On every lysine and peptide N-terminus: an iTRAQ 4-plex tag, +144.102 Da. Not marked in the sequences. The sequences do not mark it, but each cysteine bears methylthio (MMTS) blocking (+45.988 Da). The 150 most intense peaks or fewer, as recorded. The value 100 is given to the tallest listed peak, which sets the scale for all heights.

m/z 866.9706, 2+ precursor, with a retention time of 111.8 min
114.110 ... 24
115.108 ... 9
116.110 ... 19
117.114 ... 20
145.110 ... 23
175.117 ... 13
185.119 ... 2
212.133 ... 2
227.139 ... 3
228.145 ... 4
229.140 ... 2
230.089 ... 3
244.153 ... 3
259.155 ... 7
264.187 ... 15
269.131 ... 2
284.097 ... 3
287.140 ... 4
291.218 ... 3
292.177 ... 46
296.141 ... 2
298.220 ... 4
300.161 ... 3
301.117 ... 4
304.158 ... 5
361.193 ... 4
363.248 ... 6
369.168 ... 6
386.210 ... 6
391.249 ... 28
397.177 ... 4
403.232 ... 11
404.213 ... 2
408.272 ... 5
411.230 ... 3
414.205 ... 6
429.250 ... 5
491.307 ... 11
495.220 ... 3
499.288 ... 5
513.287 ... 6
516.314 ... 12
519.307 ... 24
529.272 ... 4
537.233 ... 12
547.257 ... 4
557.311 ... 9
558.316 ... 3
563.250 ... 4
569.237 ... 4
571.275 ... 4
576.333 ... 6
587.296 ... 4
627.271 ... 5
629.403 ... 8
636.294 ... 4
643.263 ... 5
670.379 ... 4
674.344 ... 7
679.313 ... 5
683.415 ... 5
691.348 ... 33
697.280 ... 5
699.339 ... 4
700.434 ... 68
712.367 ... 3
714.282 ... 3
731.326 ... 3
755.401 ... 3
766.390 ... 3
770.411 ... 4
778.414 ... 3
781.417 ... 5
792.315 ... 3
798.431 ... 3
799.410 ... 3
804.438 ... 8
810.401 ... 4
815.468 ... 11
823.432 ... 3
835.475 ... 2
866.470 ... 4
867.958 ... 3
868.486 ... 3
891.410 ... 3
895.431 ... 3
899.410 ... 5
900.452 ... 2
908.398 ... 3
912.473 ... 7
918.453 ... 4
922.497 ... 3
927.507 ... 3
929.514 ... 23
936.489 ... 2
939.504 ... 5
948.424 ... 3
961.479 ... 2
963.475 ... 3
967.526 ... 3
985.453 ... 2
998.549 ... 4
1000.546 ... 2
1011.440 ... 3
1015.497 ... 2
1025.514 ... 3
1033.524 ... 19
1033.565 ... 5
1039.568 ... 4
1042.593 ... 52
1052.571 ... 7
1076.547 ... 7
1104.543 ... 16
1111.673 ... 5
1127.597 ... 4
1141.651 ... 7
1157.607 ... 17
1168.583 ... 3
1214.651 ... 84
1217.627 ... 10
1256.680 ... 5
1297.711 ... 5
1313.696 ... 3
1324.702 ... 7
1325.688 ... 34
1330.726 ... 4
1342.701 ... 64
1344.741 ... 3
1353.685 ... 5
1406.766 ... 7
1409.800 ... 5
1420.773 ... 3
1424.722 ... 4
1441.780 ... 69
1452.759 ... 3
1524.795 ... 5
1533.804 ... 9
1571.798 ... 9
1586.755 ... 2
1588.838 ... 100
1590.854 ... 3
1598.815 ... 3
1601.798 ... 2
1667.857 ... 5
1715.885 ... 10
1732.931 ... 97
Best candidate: FVQGDINDALLVER, high, 99%
Modifications: only the fixed ones; Calculated mass: 1731.9277 Da; Error: -0.6 ppm; Bond coverage: 13 of 13; Organism: Acidithiobacillus ferrooxidans; Neutral mass: 1731.927 Da
Explained peaks: 1732.931 (parent), 1214.651 (y11), 1441.780 (y13), 700.434 (y6), 1342.701 (y12), 1042.593 (y9), 292.177 (b1), 1325.688 (y12-NH3), 691.348 (b5), 391.249 (b2), 519.307 (b3), 114.110 (reporter ion), 929.514 (y8), 145.110 (tag ion), 117.114 (reporter ion), 116.110 (reporter ion), 1033.524 (b8), 1157.607 (y10), 1104.543 (b9), 264.187 (a1), 175.117 (y1), 516.314 (y4), 403.232 (y3), 815.468 (y7), 491.307 (a3), 1217.627 (b10), 115.108 (reporter ion), 629.403 (y5), 804.438 (b6), 1324.702 (y12-H2O), 912.473 (y8-NH3), 1076.547 (a9), 576.333 (b4), 363.248 (a2), 386.210 (y3-NH3), 513.287 (y9-NH3^2+), 304.158 (y2), 499.288 (y4-NH3), 683.415 (y6-NH3), 1330.726 (b11), 301.117 (int(QGD)), 1424.722 (y13-NH3), 287.140 (y2-NH3), 712.367 (y13-H2O^2+), 1313.696 (b11-NH3), 798.431 (y7-NH3), 1015.497 (b8-H2O)

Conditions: The material is from Acidithiobacillus ferrooxidans ATCC 53993. Sample conditions: strain: ATCC 53993; material: cells; itraq mix: control (114), adapted to 100 mM CdSO4 (115), 60 min shock in 75 mM CdSO4 (116). The protein sample was treated with trypsin for digestion. Source instrument: TripleTOF 5600.